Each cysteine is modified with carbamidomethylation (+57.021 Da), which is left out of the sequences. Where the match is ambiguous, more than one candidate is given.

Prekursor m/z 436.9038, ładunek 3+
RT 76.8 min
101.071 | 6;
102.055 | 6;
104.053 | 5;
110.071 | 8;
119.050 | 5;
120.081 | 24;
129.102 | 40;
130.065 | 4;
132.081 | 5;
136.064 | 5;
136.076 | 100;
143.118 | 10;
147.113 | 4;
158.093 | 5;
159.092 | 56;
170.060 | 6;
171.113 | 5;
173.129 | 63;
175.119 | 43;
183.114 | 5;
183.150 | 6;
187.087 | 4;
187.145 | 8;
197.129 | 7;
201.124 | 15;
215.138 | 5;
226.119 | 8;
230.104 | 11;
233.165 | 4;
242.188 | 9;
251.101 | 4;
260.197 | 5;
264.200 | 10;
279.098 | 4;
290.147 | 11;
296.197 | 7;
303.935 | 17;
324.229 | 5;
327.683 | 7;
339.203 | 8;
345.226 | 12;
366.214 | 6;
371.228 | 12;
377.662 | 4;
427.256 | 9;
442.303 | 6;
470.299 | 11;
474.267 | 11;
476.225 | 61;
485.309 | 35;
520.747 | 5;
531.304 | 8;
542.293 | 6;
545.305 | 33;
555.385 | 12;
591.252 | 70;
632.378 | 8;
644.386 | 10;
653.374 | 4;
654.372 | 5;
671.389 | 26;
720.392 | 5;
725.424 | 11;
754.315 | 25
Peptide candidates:
1) IKLTVYDWDR | 0.99
Modified residues: none | Molecular formula: C61H93N15O17 | Calculated mass: 1307.6874 Da | Precursor error: +1.7 ppm | Cleavages seen: 6 of 9 | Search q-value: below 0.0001 | Protein match: Myoferlin (Myof, Q69ZN7) | Location: 438-447
Assignments: 136.076 [imm. Y], 158.093 [y1-NH3], 159.092 [imm. W], 173.129 [TV-CO internal], 175.119 [y1], 183.114 [TV-H2O internal], 187.145 [LT-CO internal], 197.129 [LT-H2O internal], 201.124 [TV internal], 215.138 [LT internal], 230.104 [y3-NH3^2], 242.188 [b2], 251.101 [YD-CO internal], 279.098 [YD internal], 290.147 [y2], 377.662 [y5^2], 442.303 [KLTV internal], 476.225 [y3], 555.385 [b5], 591.252 [y4], 754.315 [y5]

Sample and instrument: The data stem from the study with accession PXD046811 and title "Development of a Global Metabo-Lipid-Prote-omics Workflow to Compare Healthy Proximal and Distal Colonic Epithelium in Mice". Taxon: Mus musculus. Experimental condition: genotype: wild type; health: healthy. Protease for the digest: trypsin. The peptide ions were fragmented by HCD; the mass spectrometer was Q Exactive HF-X.